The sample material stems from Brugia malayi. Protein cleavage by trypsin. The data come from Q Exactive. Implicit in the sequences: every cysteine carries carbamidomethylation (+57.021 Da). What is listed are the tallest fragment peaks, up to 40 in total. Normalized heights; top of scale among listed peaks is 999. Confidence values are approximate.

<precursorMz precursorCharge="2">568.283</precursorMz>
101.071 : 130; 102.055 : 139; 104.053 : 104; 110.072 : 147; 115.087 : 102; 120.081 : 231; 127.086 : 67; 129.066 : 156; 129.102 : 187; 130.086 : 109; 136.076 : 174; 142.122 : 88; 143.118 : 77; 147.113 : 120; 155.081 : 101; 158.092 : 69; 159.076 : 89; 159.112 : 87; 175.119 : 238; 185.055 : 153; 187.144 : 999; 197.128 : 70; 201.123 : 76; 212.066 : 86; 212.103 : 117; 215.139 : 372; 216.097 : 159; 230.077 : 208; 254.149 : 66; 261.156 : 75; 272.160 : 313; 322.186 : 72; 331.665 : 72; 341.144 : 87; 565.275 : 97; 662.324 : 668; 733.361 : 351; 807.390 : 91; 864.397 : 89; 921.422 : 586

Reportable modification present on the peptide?
Nope.

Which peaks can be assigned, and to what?
175.119  y1
322.186  y2
565.275  y5
662.324  y6
331.665  y6++
733.361  y7
864.397  y8
921.422  y9
215.139  b2
272.160  b3
158.092  y1-NH3
197.128  b2-H2O
254.149  b3-H2O
187.144  a2
127.086  internal-PG-CO
155.081  internal-PG
212.103  internal-PGG
341.144  internal-PGGE
102.055  imm(E)
104.053  imm(M)
120.081  imm(F)

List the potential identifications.
TLGMAPGGEFR (confidence 99%)

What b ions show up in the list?
b2 and b3.

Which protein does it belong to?
Bm3903 (Bm3903, A0A0H5SHN4), residues 281 to 291 (other genes whose proteins hold it: 1).